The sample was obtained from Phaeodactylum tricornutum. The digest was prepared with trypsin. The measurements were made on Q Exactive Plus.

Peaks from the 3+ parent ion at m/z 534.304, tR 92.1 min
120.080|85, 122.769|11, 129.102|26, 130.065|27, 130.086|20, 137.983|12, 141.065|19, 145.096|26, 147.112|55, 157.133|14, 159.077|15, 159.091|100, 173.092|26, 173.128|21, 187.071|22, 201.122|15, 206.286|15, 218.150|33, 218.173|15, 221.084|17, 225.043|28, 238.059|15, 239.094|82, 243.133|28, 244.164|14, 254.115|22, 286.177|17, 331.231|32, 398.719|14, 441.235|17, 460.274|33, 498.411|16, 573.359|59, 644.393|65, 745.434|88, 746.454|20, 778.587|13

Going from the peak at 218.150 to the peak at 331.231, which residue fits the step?
The residue mass of leucine or isoleucine (L/I) is 113.084, which matches the gap of 113.081.

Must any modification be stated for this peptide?
No, nothing to report.

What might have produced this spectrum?
- ADLWSLGITALELAK: very strong

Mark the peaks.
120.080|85 unknown, 122.769|11 unknown, 129.102|26 y1-18, 130.065|27 unknown, 130.086|20 y1-17, 137.983|12 unknown, 141.065|19 unknown, 145.096|26 TA-28 internal, 147.112|55 y1, 157.133|14 unknown, 159.077|15 a2, 159.091|100 immonium W, 173.092|26 TA internal, 173.128|21 unknown, 187.071|22 b2, 201.122|15 y2-17, 206.286|15 unknown, 218.150|33 y2, 218.173|15 unknown, 221.084|17 unknown, 225.043|28 unknown, 238.059|15 unknown, 239.094|82 unknown, 243.133|28 LE internal, 244.164|14 unknown, 254.115|22 unknown, 286.177|17 ITA internal, 331.231|32 y3, 398.719|14 unknown, 441.235|17 unknown, 460.274|33 y4, 498.411|16 unknown, 573.359|59 y5, 644.393|65 y6, 745.434|88 y7, 746.454|20 unknown, 778.587|13 unknown

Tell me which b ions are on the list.
b2.